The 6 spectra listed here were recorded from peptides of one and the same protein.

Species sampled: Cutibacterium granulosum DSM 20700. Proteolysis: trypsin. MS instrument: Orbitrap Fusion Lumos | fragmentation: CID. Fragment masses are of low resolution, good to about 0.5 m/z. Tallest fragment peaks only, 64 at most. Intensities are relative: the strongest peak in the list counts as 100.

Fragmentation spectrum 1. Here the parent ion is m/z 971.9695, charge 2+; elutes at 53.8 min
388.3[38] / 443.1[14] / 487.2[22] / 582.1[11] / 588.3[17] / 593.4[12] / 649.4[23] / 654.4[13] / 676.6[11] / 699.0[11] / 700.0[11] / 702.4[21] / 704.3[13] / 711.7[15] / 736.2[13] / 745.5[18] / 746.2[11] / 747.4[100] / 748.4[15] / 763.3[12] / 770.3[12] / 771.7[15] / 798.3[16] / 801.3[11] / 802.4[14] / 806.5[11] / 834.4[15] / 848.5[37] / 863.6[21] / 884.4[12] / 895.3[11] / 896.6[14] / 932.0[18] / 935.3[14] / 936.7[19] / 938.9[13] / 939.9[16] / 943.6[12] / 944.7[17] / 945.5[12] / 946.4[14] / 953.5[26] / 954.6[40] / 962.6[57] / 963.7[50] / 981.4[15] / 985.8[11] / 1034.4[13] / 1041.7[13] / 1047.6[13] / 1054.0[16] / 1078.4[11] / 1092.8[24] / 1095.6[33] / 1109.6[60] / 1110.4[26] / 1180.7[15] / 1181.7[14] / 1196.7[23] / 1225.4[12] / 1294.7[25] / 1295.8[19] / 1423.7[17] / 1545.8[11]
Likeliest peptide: IDEYQNAFNTPYVAAAR
Estimated confidence: near certain
Identified fragments: [(388.3, "y4"), (487.2, "y5"), (649.4, "b5"), (745.5, "b6-H2O"), (747.4, "y7"), (748.4, "y7+i"), (763.3, "b6"), (806.5, "a7"), (834.4, "b7"), (848.5, "y8"), (962.6, "y9"), (981.4, "b8"), (1078.4, "b9-NH3"), (1095.6, "b9"), (1109.6, "y10"), (1180.7, "y11"), (1196.7, "b10"), (1294.7, "y12"), (1295.8, "y12+i")]

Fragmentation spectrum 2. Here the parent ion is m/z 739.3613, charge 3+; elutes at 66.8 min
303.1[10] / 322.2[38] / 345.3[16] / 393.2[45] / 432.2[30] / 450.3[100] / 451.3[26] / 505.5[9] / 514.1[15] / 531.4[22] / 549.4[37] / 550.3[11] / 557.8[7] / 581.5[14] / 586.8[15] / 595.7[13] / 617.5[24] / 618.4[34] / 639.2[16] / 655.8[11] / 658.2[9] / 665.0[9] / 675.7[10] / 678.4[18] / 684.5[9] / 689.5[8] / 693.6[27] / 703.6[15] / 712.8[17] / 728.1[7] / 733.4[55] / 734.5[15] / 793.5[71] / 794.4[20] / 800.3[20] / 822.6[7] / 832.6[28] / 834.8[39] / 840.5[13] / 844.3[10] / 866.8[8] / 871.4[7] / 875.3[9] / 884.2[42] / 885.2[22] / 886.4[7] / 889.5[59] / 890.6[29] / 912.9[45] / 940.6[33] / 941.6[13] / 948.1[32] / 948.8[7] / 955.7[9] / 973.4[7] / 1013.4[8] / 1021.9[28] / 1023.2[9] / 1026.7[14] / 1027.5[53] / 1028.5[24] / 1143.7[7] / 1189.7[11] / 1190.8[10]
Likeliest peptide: ERIDNLVDAYSFDEVGAFR
Estimated confidence: near certain
Identified fragments: [(322.2, "y2"), (393.2, "y3"), (450.3, "y4"), (451.3, "y4+i"), (531.4, "y5-H2O"), (549.4, "y5"), (550.3, "y5+i"), (595.7, "b10(2+) or y10(2+)"), (639.2, "b11(2+)"), (678.4, "y6"), (703.6, "b12-H2O(2+)"), (733.4, "precursor-H2O(3+)"), (793.5, "y7"), (794.4, "y7+i"), (822.6, "b7-H2O"), (834.8, "b14(2+)"), (840.5, "b7"), (884.2, "b15(2+)"), (912.9, "b16(2+)"), (940.6, "y8"), (941.6, "y8+i"), (948.1, "b17(2+)"), (955.7, "b8"), (1026.7, "b9"), (1027.5, "y9"), (1028.5, "y9+i"), (1189.7, "b10")]

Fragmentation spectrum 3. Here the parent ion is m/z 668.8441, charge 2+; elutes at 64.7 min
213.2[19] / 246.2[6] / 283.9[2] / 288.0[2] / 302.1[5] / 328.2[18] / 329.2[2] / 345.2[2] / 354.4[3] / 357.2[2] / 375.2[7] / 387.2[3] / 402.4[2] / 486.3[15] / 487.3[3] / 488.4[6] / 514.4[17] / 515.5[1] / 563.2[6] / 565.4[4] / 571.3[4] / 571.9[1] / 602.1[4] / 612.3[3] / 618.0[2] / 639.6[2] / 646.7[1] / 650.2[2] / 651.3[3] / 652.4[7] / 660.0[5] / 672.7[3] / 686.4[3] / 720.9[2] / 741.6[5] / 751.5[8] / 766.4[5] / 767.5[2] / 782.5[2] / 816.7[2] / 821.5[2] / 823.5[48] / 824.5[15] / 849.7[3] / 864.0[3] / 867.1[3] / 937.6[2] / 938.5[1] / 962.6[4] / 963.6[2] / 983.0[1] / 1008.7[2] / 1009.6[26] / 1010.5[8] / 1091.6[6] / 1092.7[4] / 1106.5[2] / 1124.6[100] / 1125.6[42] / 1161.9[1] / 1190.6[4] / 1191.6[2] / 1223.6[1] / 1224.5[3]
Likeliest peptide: IVDWGDYLEVK
Estimated confidence: near certain
Identified fragments: [(213.2, "b2"), (246.2, "y2"), (328.2, "b3"), (375.2, "y3"), (486.3, "a4"), (488.4, "y4"), (514.4, "b4"), (515.5, "b4+i"), (571.3, "b5"), (612.3, "y10(2+)"), (651.3, "y5"), (660.0, "precursor-H2O(2+)"), (686.4, "b6"), (766.4, "y6"), (767.5, "y6+i"), (821.5, "a7"), (823.5, "y7"), (824.5, "y7+i"), (962.6, "b8"), (963.6, "b8+i"), (1009.6, "y8"), (1010.5, "y8+i"), (1091.6, "b9"), (1092.7, "b9+i"), (1106.5, "y9-H2O"), (1124.6, "y9"), (1125.6, "y9+i"), (1190.6, "b10"), (1191.6, "b10+i")]

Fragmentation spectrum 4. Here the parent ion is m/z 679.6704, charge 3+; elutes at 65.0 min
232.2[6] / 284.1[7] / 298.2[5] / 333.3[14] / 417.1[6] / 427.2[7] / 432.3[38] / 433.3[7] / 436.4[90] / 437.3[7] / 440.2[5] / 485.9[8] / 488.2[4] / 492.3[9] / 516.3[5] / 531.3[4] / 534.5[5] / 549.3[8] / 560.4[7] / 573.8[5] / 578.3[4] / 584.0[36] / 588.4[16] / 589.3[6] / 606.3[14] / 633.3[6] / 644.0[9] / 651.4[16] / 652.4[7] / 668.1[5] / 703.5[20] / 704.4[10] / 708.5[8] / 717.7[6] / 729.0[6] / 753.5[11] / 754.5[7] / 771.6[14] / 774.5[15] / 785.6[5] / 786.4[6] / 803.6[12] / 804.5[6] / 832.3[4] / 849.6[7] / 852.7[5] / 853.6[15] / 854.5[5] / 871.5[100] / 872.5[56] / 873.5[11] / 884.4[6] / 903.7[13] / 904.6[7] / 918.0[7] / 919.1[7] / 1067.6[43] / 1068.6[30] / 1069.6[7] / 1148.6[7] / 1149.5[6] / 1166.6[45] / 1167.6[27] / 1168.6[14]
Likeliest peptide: TTLFGMDTAEVPADGVVTGR
Estimated confidence: near certain
Identified fragments: [(232.2, "y2"), (298.2, "b3-H2O"), (333.3, "y3"), (432.3, "y4"), (433.3, "y4+i"), (436.4, "y9(2+)"), (485.9, "y10(2+)"), (492.3, "a5"), (531.3, "y5"), (584.0, "b11(2+)"), (588.4, "y6"), (589.3, "y6+i"), (633.3, "b6-H2O"), (651.4, "b6"), (652.4, "b6+i"), (668.1, "b13(2+)"), (703.5, "y7"), (704.4, "y7+i"), (774.5, "y8"), (803.6, "b16(2+)"), (871.5, "y9"), (872.5, "y9+i"), (903.7, "b18(2+)"), (918.0, "y18(2+)"), (1067.6, "b10"), (1068.6, "b10+i"), (1148.6, "b11-H2O"), (1149.5, "b11-H2O+i"), (1166.6, "b11"), (1167.6, "b11+i")]

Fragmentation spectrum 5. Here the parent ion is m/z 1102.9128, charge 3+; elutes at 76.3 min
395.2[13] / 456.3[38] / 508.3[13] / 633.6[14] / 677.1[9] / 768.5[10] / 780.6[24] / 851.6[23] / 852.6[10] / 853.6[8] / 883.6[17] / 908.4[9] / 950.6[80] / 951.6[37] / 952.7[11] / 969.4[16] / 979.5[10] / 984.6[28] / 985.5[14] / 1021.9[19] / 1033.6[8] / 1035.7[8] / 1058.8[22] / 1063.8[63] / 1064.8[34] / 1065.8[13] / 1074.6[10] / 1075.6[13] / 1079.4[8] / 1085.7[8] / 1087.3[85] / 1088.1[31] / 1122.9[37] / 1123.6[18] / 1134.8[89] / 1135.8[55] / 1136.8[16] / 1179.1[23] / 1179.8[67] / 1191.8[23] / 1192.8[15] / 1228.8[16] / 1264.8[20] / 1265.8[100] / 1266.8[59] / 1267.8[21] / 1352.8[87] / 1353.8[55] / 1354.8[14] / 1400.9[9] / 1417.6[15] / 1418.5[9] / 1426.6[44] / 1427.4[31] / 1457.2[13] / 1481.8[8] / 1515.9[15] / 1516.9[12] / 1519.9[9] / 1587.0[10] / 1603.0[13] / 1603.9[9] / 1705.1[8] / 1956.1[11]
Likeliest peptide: LSGVVPQVAVIAGPC[+57.0215]AGGASYSPALTDFIIM[+15.9949]TK
Estimated confidence: near certain
Identified fragments: [(395.2, "y3"), (456.3, "b5"), (508.3, "y4"), (633.6, "y11(2+)"), (677.1, "y12(2+)"), (768.5, "y6"), (780.6, "b8"), (851.6, "b9"), (852.6, "b9+i"), (883.6, "y7"), (950.6, "b10"), (951.6, "b10+i"), (969.4, "b21-H2O(2+)"), (984.6, "y8"), (985.5, "y8+i"), (1021.9, "b22(2+)"), (1035.7, "a11"), (1058.8, "y20(2+)"), (1063.8, "b11"), (1064.8, "b11+i"), (1087.3, "y21(2+)"), (1122.9, "y22(2+)"), (1134.8, "b12"), (1135.8, "b12+i"), (1179.1, "y23(2+)"), (1191.8, "b13"), (1192.8, "b13+i"), (1228.8, "y24(2+)"), (1265.8, "y11"), (1266.8, "y11+i"), (1352.8, "y12"), (1353.8, "y12+i"), (1426.6, "y28(2+)"), (1457.2, "b30(2+)"), (1515.9, "y13"), (1516.9, "y13+i"), (1519.9, "b16"), (1603.0, "y14"), (1603.9, "y14+i"), (1705.1, "b19")]

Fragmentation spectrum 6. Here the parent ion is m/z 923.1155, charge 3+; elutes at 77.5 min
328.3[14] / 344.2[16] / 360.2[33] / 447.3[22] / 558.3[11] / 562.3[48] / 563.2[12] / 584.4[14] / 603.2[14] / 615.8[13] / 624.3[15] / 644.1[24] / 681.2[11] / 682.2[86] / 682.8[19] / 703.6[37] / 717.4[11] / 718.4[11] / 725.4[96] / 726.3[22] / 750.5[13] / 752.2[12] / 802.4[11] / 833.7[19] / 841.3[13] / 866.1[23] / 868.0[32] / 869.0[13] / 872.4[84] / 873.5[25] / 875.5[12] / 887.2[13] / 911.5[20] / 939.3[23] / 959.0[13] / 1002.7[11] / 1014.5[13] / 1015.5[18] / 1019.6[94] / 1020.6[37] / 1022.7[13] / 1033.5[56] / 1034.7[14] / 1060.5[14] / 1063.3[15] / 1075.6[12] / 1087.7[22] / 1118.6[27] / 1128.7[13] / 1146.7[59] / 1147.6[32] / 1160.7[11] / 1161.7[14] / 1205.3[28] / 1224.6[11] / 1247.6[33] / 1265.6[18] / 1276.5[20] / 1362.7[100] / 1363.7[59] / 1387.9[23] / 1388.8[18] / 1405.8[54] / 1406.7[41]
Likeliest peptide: VVETM[+15.9949]EQSLLTGTPFVFFYDSGGAR
Estimated confidence: near certain
Identified fragments: [(328.3, "b3"), (360.2, "y4"), (447.3, "y5"), (558.3, "b5-H2O"), (562.3, "y6"), (563.2, "y6+i"), (644.1, "b12-H2O(2+)"), (682.2, "y12(2+)"), (703.6, "b13(2+)"), (725.4, "y7"), (726.3, "y7+i"), (752.2, "b14(2+) or y14-H2O(2+)"), (866.1, "b16-H2O(2+)"), (868.0, "y16(2+)"), (872.4, "y8"), (873.5, "y8+i"), (959.0, "y18-H2O(2+)"), (1015.5, "b9-H2O"), (1019.6, "y9"), (1020.6, "y9+i"), (1033.5, "b9"), (1087.7, "y20-H2O(2+)"), (1118.6, "y10"), (1128.7, "b10-H2O"), (1146.7, "b10"), (1147.6, "b10+i"), (1247.6, "b11"), (1265.6, "y11"), (1362.7, "y12"), (1363.7, "y12+i"), (1405.8, "b13"), (1406.7, "b13+i")]

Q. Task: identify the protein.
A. Methylmalonyl-CoA carboxyltransferase (H641_04588, U1EZ43).

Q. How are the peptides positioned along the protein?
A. ERIDNLVDAYSFDEVGAFR (49-67), TTLFGMDTAEVPADGVVTGR (71-90), VVETMEQSLLTGTPFVFFYDSGGAR (120-144), LSGVVPQVAVIAGPCAGGASYSPALTDFIIMTK (165-197), IVDWGDYLEVK (300-310), IDEYQNAFNTPYVAAAR (468-484).

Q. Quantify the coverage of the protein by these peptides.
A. 24% of the sequence (125 out of 524 residues).